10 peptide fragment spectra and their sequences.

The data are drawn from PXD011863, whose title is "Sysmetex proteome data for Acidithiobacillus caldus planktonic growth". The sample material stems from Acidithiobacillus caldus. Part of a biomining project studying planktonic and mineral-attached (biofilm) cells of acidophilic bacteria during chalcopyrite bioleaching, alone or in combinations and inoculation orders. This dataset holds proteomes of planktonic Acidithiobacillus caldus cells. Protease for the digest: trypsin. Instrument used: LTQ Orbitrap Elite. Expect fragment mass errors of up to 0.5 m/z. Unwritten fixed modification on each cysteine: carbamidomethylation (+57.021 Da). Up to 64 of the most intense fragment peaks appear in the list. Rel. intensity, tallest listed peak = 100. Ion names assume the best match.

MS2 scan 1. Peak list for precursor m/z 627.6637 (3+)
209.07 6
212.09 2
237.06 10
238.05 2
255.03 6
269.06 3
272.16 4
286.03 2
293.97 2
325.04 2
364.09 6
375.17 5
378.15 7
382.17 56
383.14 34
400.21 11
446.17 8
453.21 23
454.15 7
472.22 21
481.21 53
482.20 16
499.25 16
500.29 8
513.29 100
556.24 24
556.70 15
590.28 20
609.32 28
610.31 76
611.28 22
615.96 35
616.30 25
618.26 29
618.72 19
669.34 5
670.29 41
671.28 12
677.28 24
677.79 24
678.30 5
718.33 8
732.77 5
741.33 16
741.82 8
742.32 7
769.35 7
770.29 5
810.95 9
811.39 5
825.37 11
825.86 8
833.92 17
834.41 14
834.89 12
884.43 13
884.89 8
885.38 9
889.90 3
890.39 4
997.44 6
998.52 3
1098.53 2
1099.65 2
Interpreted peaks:
- y3, 375.17
- y4, 446.17
- y6, 670.29
- y7, 769.35
- y9, 997.44
- y9²⁺, 499.25
- y13²⁺, 677.28
- y14²⁺, 741.33
- y16²⁺, 833.92
- y17²⁺, 884.89
- y17³⁺, 590.28
- b3, 272.16
- b4, 400.21
- b14²⁺, 718.33
- b16²⁺, 810.95
- b4-H2O, 382.17
- b11²⁺ or y16³⁺, 556.70
- y6+i, 671.28
- y7+i, 770.29
Top candidate: ITGKKPMAGNNVSHANNK
Confidence in the match: 99%
Organism: Acidithiobacillus caldus; Order not shown by the fragments: P6-G9, S13-H14, N17-K18

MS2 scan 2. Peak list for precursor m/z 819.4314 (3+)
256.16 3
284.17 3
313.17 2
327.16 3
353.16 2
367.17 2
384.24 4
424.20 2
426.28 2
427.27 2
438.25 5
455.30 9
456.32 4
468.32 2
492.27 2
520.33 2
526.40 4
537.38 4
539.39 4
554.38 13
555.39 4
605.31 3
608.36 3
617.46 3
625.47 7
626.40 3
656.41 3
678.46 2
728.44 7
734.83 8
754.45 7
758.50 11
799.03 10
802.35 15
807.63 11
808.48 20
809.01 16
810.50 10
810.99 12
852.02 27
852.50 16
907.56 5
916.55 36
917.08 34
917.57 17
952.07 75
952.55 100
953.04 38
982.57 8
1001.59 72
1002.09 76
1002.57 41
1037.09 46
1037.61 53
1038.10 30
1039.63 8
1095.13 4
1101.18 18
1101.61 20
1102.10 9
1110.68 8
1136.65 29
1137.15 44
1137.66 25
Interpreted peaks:
- y2, 284.17
- y4, 468.32
- y5, 539.39
- y10, 982.57
- y11, 1039.63
- y11²⁺, 520.33
- y12, 1110.68
- y17²⁺, 808.48
- y18²⁺, 852.02
- y19²⁺, 916.55
- y20²⁺, 952.07
- y21²⁺, 1001.59
- y22²⁺, 1037.09
- y23²⁺, 1101.18
- y23³⁺, 734.83
- y24²⁺, 1136.65
- b3, 256.16
- b4, 384.24
- b5, 455.30
- b6, 554.38
- b7, 625.47
- b8, 754.45
- b13²⁺, 617.46
- b5-NH3, 438.25
- b6-NH3, 537.38
- a5, 427.27
- b6+i, 555.39
- b7+i, 626.40
Top candidate: AIAQAVAESSAFSIAGGGDTIAAIHK
Confidence in the match: 99%
Organism: Acidithiobacillus caldus; Order not shown by the fragments: A1-I2, S10-S13, G17-I21, A23-I24, H25-K26

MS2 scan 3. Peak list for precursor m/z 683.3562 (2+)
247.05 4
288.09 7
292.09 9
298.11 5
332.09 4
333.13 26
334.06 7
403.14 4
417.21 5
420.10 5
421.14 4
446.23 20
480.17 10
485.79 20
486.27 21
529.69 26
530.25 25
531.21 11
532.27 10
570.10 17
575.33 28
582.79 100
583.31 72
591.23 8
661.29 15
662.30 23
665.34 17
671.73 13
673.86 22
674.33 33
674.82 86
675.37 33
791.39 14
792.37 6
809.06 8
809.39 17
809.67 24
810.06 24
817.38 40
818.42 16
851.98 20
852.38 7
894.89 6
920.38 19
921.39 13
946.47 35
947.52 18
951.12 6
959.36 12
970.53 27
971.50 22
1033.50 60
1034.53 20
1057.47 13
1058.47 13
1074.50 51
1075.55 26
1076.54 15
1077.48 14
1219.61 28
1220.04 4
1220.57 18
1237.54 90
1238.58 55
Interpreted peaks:
- y2, 333.13
- y3, 446.23
- y4, 575.33
- y6, 817.38
- y7, 946.47
- y8, 1074.50
- y9, 1237.54
- b2, 292.09
- b3, 420.10
- b5, 662.30
- b6, 791.39
- b7, 920.38
- b8, 1033.50
- b9, 1219.61
- y8-NH3, 1057.47
- b3-NH3, 403.14
- precursor-H2O²⁺, 674.33
- b6+i, 792.37
- y6+i, 818.42
- b7+i, 921.39
- y7+i, 947.52
- b8+i, 1034.53
- y8+i, 1075.55
- y9+i, 1238.58
Top candidate: KYQELEEIWK
Confidence in the match: 99%
Organism: Acidithiobacillus caldus; Order not shown by the fragments: none

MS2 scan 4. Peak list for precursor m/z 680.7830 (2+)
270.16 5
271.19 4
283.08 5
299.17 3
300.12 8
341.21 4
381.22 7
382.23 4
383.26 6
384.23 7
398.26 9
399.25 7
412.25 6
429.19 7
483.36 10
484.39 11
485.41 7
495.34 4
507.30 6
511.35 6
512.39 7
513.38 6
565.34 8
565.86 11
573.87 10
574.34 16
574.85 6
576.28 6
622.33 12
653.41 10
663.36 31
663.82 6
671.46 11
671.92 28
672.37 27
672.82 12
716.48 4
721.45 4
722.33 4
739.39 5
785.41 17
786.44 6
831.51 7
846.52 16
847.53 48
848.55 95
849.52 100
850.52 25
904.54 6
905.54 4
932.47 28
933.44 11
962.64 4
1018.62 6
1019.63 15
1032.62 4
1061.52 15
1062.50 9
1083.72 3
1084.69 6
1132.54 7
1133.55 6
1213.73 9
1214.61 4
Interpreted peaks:
- y4, 507.30
- y5, 622.33
- y6, 785.41
- y7, 932.47
- y8, 1061.52
- y9, 1132.54
- b3, 300.12
- b4, 429.19
- b5, 576.28
- b6, 739.39
- b3-NH3, 283.08
- b4-NH3, 412.25
- b6-H2O, 721.45
- b6-NH3, 722.33
- precursor-H2O²⁺, 671.92
- y6+i, 786.44
- y7+i, 933.44
- y8+i, 1062.50
- y9+i, 1133.55
Top candidate: NNAEFYDSMNR
Confidence in the match: 99%
Organism: Acidithiobacillus caldus; Order not shown by the fragments: S8-R11

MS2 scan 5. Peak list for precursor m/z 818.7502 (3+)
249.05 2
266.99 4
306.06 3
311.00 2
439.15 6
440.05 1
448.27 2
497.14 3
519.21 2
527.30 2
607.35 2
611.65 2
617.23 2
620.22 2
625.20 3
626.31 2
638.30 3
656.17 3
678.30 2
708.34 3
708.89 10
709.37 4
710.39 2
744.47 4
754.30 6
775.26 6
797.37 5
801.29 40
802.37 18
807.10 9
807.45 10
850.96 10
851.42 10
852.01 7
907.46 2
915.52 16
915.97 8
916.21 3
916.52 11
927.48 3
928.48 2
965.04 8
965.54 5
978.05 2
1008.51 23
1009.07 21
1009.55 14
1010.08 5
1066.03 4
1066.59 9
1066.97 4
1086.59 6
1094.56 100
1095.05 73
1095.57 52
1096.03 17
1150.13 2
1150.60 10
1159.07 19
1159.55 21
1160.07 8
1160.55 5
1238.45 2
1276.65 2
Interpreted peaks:
- y7, 807.45
- y14²⁺, 744.47
- y15²⁺, 801.29
- y16²⁺, 851.42
- y17²⁺, 915.52
- y18²⁺, 965.04
- y19²⁺, 1008.51
- y20²⁺, 1066.03
- y21²⁺, 1094.56
- y22²⁺, 1159.55
- b2, 266.99
- b4, 439.15
- b6, 625.20
- b7, 754.30
- y22-H2O²⁺, 1150.13
- b2-H2O, 249.05
- b3-H2O, 306.06
- y13²⁺ or b20³⁺, 708.89
- b4+i, 440.05
Top candidate: HEGDSVEVNAPGGIREYSILGVR
Confidence in the match: 99%
Organism: Acidithiobacillus caldus; Order not shown by the fragments: A10-E16, Y17-R23

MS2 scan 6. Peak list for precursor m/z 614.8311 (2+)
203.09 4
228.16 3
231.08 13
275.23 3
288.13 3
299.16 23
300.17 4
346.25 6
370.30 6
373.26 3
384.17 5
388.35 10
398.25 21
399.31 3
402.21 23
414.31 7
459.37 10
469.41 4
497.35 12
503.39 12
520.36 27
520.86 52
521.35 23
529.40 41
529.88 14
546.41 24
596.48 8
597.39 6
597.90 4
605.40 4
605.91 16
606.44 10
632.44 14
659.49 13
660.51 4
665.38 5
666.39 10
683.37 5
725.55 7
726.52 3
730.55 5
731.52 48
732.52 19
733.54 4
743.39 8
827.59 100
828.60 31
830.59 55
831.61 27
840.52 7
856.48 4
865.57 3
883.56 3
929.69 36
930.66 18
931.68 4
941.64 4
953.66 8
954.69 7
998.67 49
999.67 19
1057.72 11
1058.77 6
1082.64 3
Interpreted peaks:
- y2, 275.23
- y3, 346.25
- y4, 459.37
- y5, 546.41
- y6, 659.49
- y7, 730.55
- y8, 827.59
- y8²⁺, 414.31
- y9, 941.64
- y10, 998.67
- b2, 231.08
- b3, 288.13
- b4, 402.21
- b7, 683.37
- b9, 883.56
- b11, 1082.64
- y5-NH3, 529.40
- b4-H2O, 384.17
- b7-H2O, 665.38
- b7-NH3, 666.39
- b9-H2O, 865.57
- a2, 203.09
- precursor-H2O²⁺, 605.91
- y6+i, 660.51
- y8+i, 828.60
- y10+i, 999.67
Top candidate: TEGNPALSLAQK
Confidence in the match: 99%
Organism: Acidithiobacillus caldus; Order not shown by the fragments: T1-E2

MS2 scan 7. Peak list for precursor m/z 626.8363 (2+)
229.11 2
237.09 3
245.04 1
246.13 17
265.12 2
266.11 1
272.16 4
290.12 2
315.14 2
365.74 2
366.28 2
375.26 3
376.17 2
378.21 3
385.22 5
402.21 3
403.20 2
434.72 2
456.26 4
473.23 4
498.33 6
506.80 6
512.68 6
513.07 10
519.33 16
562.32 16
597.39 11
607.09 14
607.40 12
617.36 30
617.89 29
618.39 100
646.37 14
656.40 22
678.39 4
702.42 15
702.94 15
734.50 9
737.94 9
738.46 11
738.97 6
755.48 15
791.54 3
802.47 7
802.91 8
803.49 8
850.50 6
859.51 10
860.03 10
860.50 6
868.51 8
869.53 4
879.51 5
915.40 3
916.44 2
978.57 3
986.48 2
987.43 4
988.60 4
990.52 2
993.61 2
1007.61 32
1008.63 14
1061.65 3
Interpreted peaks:
- y2, 246.13
- y5, 519.33
- y6, 656.40
- y7, 755.48
- y8, 868.51
- b3, 272.16
- b4, 385.22
- b5, 498.33
- b6, 597.39
- b7, 734.50
- b8, 791.54
- b10, 1007.61
- y7-NH3, 738.46
- y8-H2O, 850.50
- precursor-H2O²⁺, 617.36
- y8+i, 869.53
- b10+i, 1008.63
Top candidate: AAEILVHGTDAR
Confidence in the match: 99%
Organism: Acidithiobacillus caldus; Order not shown by the fragments: A1-E3, T9-D10, A11-R12

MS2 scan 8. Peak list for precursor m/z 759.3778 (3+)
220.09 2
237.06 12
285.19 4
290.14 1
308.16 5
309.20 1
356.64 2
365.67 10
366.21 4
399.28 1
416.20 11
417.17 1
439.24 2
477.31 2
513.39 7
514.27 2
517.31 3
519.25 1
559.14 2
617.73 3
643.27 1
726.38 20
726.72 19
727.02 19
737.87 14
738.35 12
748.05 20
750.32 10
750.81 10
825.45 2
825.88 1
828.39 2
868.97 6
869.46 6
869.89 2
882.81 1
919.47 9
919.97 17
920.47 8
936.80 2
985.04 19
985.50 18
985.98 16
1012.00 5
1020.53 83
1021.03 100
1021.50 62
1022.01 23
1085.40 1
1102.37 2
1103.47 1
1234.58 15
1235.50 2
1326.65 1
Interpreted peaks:
- y4, 513.39
- y17²⁺, 868.97
- y18²⁺, 919.47
- y19²⁺, 985.04
- y20²⁺, 1020.53
- y21³⁺, 726.38
- b2, 237.06
- b3, 308.16
- b4, 439.24
- b16-H2O²⁺, 750.32
- y4+i, 514.27
Top candidate: VHAMTSLSGSVMTGTGMDRLPK
Confidence in the match: 90%
Organism: Acidithiobacillus caldus; Order not shown by the fragments: S6-D18, R19-K22

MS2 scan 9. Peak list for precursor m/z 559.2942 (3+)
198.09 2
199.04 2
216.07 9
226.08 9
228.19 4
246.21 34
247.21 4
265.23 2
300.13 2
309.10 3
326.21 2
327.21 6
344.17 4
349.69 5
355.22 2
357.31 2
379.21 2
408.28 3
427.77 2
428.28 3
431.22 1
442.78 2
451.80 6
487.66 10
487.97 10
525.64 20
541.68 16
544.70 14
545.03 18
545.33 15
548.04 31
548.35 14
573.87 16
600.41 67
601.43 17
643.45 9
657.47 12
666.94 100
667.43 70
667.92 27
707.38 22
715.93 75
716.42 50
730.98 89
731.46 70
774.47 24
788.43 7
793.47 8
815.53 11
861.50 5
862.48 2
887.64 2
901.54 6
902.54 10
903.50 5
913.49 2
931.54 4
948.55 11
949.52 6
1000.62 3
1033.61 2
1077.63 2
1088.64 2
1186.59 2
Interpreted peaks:
- y2, 246.21
- y5, 600.41
- y7, 815.53
- y7²⁺, 408.28
- y8, 902.54
- y8²⁺, 451.80
- y9, 1033.61
- y10²⁺, 573.87
- y12²⁺, 666.94
- y13²⁺, 730.98
- y13³⁺, 487.66
- y14³⁺, 525.64
- b2, 216.07
- b3, 344.17
- b6, 643.45
- b7, 774.47
- b8, 861.50
- b9, 948.55
- b13²⁺, 715.93
- y2-H2O, 228.19
- y8-H2O²⁺, 442.78
- b2-H2O, 198.09
- b3-H2O, 326.21
- b3-NH3, 327.21
- b9-NH3, 931.54
- y5+i, 601.43
- b8+i, 862.48
- y8+i, 903.50
- b9+i, 949.52
Top candidate: TNKGELMSSKPQEVK
Confidence in the match: 99%
Order not shown by the fragments: G4-E5, P11-E13, V14-K15

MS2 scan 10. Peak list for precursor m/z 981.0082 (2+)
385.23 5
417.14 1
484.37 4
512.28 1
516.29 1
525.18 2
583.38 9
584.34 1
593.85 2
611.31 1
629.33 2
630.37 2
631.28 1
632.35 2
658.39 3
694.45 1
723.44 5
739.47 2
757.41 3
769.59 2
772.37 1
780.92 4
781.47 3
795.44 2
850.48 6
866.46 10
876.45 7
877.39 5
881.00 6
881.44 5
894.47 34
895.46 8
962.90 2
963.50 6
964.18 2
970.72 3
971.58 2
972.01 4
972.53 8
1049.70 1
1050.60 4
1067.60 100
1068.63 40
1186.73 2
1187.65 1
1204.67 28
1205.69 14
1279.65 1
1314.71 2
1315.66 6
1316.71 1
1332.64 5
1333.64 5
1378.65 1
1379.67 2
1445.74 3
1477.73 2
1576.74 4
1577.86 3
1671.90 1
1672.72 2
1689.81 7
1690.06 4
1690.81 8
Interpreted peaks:
- y3, 385.23
- y4, 484.37
- y5, 583.38
- y7, 769.59
- y10, 1067.60
- y11, 1204.67
- y12, 1332.64
- y13, 1445.74
- y13²⁺, 723.44
- y14²⁺, 780.92
- y16²⁺, 881.00
- b6, 629.33
- b7, 757.41
- b8, 894.47
- b13, 1378.65
- b14, 1477.73
- b15, 1576.74
- y10-NH3, 1050.60
- y11-H2O²⁺, 593.85
- y12-H2O, 1314.71
- y12-NH3, 1315.66
- b6-H2O, 611.31
- b8-H2O, 876.45
- a8, 866.46
- a9, 963.50
- precursor-H2O²⁺, 972.01
- y5+i, 584.34
- b8+i, 895.46
- y10+i, 1068.63
- y11+i, 1205.69
- y12-NH3+i, 1316.71
- y12+i, 1333.64
- b15+i, 1577.86
Top candidate: VTAEDIQHPNSGEVVIPR
Confidence in the match: 99%
Organism: Acidithiobacillus caldus; Order not shown by the fragments: V1-T2, A3-E4, P9-S11, G12-E13, I16-R18